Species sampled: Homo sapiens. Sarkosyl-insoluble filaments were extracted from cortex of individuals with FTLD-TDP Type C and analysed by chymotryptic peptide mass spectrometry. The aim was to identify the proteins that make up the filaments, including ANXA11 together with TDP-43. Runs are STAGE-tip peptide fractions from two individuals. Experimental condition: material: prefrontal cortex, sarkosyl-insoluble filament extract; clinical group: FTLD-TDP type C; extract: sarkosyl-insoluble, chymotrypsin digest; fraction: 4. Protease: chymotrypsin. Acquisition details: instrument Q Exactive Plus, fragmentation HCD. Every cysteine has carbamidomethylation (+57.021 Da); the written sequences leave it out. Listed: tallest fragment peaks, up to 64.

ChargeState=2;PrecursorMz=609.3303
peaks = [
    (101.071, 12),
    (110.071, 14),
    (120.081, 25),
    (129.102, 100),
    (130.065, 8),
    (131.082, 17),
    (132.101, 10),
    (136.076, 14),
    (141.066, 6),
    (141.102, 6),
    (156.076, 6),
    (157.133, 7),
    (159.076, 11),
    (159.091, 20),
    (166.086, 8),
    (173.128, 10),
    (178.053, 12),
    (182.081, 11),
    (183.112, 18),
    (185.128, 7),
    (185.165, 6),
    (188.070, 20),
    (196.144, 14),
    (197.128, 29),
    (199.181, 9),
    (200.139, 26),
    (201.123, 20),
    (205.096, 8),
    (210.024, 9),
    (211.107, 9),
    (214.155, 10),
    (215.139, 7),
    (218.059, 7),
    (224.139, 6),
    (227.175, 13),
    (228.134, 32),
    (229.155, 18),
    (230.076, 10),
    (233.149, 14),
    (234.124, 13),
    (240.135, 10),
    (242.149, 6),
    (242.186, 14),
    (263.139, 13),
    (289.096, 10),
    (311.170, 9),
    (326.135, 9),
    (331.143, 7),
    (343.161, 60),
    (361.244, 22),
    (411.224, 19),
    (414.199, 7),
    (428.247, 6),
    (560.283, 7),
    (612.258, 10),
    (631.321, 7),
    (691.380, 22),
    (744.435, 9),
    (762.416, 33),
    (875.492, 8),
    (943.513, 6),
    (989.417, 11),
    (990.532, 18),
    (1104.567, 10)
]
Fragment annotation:
343.16,b3
762.42,y7
228.13,b2
200.14,a2
361.24,y3
691.38,y6
990.53,y9
233.15,y2
132.10,y1
289.10,int. AGC
1104.57,y10
211.11,b2-NH3
326.14,b3-NH3
875.49,y8
331.14,int. GCI
414.20,int. NDLA
215.14,y2-H2O
242.15,int. LAG
Interpretation: LNDLAGCIKTL
Confidence in the match: 0.99
Molecular formula: C52H92N14O17S
Error: -2.1 ppm
Intensity explained: 33%
Protein match: Aldehyde dehydrogenase 1A1 (ALDH1A1, P00352)
Measured neutral mass: 1216.646 Da
Order not shown by the fragments: G6-I8